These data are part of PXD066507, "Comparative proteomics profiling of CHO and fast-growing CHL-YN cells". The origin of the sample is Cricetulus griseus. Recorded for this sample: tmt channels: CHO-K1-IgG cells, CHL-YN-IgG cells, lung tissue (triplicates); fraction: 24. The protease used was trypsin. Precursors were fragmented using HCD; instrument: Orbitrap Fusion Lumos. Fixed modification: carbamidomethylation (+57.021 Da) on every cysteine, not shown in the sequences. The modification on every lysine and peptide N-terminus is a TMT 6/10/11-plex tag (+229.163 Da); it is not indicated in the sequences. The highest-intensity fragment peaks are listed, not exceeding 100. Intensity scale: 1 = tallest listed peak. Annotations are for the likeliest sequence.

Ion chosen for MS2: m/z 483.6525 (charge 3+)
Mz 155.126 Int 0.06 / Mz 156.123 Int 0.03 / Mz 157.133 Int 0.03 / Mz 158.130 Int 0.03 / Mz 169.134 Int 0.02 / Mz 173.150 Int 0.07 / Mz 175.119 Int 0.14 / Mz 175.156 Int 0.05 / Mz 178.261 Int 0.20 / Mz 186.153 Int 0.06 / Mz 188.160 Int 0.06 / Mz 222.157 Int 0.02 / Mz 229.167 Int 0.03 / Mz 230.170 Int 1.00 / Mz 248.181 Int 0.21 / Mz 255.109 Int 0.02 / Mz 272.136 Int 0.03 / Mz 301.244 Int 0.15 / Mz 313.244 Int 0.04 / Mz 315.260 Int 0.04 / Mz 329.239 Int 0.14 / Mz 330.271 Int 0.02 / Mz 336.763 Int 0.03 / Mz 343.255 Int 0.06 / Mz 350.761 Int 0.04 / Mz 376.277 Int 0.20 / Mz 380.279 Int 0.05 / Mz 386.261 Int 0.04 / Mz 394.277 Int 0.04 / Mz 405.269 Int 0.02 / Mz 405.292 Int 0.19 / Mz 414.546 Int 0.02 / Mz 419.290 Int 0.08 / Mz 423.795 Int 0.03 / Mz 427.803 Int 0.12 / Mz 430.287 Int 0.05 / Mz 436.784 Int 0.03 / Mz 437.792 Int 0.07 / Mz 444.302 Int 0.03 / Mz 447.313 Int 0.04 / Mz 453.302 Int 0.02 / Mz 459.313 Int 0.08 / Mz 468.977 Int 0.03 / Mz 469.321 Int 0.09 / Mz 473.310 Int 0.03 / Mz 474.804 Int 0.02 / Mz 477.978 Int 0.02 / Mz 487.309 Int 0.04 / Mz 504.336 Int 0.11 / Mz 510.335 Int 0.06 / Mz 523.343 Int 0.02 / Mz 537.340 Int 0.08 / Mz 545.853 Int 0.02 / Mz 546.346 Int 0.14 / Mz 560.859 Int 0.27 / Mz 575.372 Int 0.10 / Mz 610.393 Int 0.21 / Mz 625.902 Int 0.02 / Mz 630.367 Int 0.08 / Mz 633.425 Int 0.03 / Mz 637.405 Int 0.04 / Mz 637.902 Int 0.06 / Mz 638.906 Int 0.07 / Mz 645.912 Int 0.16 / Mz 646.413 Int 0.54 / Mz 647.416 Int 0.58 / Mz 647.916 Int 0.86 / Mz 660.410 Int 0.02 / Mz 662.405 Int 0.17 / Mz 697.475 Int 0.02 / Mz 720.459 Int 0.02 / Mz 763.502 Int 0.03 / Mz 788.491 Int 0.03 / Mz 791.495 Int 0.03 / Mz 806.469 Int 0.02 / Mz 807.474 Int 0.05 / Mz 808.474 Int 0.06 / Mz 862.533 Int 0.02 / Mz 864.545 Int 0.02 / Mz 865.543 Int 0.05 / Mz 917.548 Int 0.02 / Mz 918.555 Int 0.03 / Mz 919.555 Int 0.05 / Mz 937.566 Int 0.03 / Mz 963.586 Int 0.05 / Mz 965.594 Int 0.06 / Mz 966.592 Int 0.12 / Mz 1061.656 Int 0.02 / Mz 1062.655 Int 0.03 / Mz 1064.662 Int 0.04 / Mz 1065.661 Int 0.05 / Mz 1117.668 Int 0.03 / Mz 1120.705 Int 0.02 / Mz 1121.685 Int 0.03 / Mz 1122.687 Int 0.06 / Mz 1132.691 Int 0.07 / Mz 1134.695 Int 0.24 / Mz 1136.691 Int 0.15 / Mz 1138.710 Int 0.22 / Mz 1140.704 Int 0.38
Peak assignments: 376.277: y1; 504.336: y2; 575.372: y3; 662.405: y4; 510.335: y5++; 1120.705: y6; 560.859: y6++; 329.239: b1; 430.287: b2; 394.277: b3++; 437.792: b4++; 473.310: b5++; 537.340: b6++; 487.309: y2-NH3; 301.244: a1; 477.978: prec-NH3+++; 230.170: intact tag
Proposed peptide: VTKSAQK, probability 0.99
Modified residues: only the fixed ones; Error: +1.8 ppm; Share of listed intensity explained: 27%; Cleavages seen: 6 of 6; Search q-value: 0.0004; Neutral mass: 1447.936 Da; Residues the ladder does not order: none